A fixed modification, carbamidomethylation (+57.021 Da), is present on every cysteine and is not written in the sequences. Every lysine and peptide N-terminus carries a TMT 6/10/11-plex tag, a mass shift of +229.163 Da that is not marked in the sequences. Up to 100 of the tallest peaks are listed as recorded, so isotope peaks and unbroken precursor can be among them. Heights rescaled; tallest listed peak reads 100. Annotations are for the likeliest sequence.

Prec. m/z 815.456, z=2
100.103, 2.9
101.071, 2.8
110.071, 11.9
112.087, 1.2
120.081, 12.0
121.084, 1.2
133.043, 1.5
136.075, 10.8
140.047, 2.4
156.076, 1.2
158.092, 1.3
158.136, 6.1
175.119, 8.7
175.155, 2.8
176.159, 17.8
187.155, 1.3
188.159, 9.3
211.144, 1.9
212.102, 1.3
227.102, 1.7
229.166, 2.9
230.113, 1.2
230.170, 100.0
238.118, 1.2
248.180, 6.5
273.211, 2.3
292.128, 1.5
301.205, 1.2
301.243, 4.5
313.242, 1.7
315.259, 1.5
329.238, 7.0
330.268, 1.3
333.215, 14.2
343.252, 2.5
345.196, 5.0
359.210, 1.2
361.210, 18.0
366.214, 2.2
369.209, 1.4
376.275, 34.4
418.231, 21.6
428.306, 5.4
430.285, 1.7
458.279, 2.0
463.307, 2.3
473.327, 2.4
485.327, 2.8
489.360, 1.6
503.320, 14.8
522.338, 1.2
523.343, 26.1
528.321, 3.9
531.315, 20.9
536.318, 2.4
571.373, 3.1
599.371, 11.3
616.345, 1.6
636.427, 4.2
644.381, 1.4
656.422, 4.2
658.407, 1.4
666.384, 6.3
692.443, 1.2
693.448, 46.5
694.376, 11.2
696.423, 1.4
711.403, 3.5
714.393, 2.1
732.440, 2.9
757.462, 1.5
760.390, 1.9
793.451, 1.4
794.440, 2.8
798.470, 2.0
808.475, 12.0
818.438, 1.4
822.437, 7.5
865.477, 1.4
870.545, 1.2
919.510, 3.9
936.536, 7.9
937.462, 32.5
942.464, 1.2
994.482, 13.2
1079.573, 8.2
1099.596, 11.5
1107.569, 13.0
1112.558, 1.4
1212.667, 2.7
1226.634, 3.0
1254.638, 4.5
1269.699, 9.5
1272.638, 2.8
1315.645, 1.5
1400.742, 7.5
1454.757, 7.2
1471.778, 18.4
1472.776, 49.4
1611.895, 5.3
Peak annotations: 376.28 -> y(1); 523.34 -> y(2); 636.43 -> y(3); 693.45 -> y(4); 808.48 -> y(5); 936.54 -> y(6); 1099.60 -> y(7); 1269.70 -> y(9); 361.21 -> b(1); 418.23 -> b(2); 531.32 -> b(3); 694.38 -> b(4); 822.44 -> b(5); 937.46 -> b(6); 994.48 -> b(7); 1107.57 -> b(8); 1254.64 -> b(9); 919.51 -> y(6)-NH3; 333.22 -> a(1); 503.32 -> a(3); 666.38 -> a(4); 794.44 -> a(5); 1079.57 -> a(8); 1226.63 -> a(9); 292.13 -> int. YQ; 101.07 -> imm(Q); 120.08 -> imm(F); 136.08 -> imm(Y); 230.17 -> intact tag; 121.08 -> imm(F)+i
Rank 1: MGLYQDGIFK [very strong]
Modifications: only the fixed ones
Chemical formula: C70[13C]8H122N14[15N]2O19S
Calculated mass: 1628.9002 Da
Organism: Nematostella vectensis
Measured neutral mass: 1628.897 Da
Order not fixed by the main ion series: none

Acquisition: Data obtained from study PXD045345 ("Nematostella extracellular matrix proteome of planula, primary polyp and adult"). The sample under study is from Nematostella vectensis. Sample details: material: decellularized mesoglea (extracellular matrix). Proteolysis: trypsin. Instrument for these spectra: Q Exactive.